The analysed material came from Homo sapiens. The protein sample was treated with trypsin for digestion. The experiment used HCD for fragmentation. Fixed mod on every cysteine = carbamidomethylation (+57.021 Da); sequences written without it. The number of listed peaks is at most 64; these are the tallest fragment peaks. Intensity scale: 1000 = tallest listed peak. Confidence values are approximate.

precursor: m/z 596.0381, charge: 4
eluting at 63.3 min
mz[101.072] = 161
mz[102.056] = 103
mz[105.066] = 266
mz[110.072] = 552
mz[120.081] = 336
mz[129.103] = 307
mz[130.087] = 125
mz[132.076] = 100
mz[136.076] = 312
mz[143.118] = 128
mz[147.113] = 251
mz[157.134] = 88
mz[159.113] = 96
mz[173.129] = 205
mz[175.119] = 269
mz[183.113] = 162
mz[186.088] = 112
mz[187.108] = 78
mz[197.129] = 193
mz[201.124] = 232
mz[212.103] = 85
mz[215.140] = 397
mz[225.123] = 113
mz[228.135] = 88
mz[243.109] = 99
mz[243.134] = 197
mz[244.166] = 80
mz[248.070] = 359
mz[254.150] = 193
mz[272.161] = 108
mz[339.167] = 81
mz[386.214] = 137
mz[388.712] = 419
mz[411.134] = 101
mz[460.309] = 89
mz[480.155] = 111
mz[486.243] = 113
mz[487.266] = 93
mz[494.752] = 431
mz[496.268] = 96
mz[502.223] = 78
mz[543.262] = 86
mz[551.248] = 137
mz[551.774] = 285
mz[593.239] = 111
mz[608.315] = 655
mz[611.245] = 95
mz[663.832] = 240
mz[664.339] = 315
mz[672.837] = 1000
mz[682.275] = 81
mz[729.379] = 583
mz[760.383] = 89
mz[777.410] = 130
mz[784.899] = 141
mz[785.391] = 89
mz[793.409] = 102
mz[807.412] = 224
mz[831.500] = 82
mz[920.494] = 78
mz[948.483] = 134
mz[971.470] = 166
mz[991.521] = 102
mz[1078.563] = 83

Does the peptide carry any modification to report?
Nope.

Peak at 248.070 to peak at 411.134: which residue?
Gap: 163.064 | Match: tyrosine (Y) | Residue mass: 163.063

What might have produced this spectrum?
SCYSLANQLELNPDFSRPNR
Certainty: 99%

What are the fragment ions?
101.072: Imm-Q
102.056: Imm-E
120.081: Imm-F
136.076: Imm-Y
173.129: internal-SL-CO
175.119: y1
183.113: internal-SL-H2O
186.088: internal-AN
201.124: internal-SL
212.103: internal-NP
215.140: internal-LE-CO
225.123: internal-LE-H2O
228.135: internal-LN
243.109: internal-NQ
243.134: internal-LE
248.070: b2
254.150: internal-SLA-H2O
272.161: internal-SLA
386.214: y3
388.712: y6++
411.134: b3
480.155: b4-H2O
486.243: y8-NH3++
494.752: y8++
543.262: y9-NH3++
551.774: y9++
593.239: b5-H2O
608.315: y10++
611.245: b5
663.832: y11-H2O++
664.339: y11-H2O++ iso1
672.837: y11++
729.379: y12++
784.899: y13-NH3++
793.409: y13++
971.470: y8-NH3

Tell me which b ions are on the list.
b2, b3 and b5.

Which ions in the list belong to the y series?
y1, y3, y6, y8, y9, y10, y11, y12 and y13.